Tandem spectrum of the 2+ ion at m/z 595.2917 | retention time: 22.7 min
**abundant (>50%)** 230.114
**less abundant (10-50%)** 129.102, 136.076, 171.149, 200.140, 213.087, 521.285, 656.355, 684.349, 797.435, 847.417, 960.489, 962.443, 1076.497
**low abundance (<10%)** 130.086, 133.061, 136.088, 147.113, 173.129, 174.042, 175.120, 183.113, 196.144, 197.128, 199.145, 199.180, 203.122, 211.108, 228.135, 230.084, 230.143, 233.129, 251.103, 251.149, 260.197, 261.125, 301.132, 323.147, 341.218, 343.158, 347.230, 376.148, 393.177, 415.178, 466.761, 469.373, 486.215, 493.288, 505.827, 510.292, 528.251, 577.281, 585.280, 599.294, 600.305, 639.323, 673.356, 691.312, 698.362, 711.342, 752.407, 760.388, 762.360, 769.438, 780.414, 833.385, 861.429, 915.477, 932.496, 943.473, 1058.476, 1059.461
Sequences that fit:
1) LNDSSYYSLK | 99%
PTMs: none
Matched intensity: 29%
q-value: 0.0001
Measured neutral mass: 1188.569 Da
Residues the ladder does not order: none
Assigned peaks:
ion	m/z
immonium Y	136.076
a2	200.140
y8	962.443
y7	847.417
y1-H2O	129.102
y9	1076.497
y1	147.113
b2	228.135
y1-NH3	130.086
y3	347.230
y6	760.388
b2-NH3	211.108
y4	510.292
y5	673.356
y2	260.197
y9-NH3	1059.461
y9-H2O	1058.476
b3	343.158

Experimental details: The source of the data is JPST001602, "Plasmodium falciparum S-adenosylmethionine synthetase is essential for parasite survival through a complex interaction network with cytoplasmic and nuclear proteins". Sample conditions: organism: Plasmodium falciparum; strain: NF54; extract: streptavidin pull-down of biotinylated proteins; method: nanoLC-MS/MS Orbitrap Exploris 480 DDA positive mode. The protease here was trypsin. Fragmentation mode: HCD.